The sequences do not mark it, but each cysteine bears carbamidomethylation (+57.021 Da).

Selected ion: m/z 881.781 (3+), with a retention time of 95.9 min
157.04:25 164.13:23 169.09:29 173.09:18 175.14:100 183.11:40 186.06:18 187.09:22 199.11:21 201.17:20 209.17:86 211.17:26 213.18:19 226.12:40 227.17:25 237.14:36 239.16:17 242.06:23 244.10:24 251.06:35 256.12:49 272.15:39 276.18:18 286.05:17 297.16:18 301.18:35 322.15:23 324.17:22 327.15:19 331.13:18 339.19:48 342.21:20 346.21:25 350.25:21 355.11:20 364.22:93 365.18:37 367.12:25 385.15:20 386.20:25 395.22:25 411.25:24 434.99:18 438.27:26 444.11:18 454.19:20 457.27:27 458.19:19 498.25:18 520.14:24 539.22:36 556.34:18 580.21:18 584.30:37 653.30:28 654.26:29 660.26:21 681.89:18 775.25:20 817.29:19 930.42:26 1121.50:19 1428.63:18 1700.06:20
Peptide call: LLHVSTPASEYSQGQDLFNPQRR
Assignment confidence: fairly high
Alternative assignments: none
PTMs: none; Chemical formula: C115H179N35O37; Cleavages seen: 7 of 22; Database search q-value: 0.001; Protein match: Inner membrane protein YejM (yejM, P0AD29); Species: Escherichia coli
Annotated peaks: y1 175.14 | b3 364.22 | b2-H2O 209.17 | b3++ 183.11 | y4-NH3 539.22 | y5-NH3 653.30 | y7 930.42 | y1-H2O 157.04 | b3-H2O 346.21 | a2 199.11 | y6 817.29 | y2 331.13 | y4 556.34 | y14+++ 580.21

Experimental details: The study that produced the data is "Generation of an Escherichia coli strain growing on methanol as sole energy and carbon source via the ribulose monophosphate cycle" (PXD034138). The sample originates from Escherichia coli. Experimental condition: material: cells. Digest: trypsin. Acquired on Orbitrap Fusion Lumos. Low-resolution MS/MS; allow 0.5 m/z on fragment masses.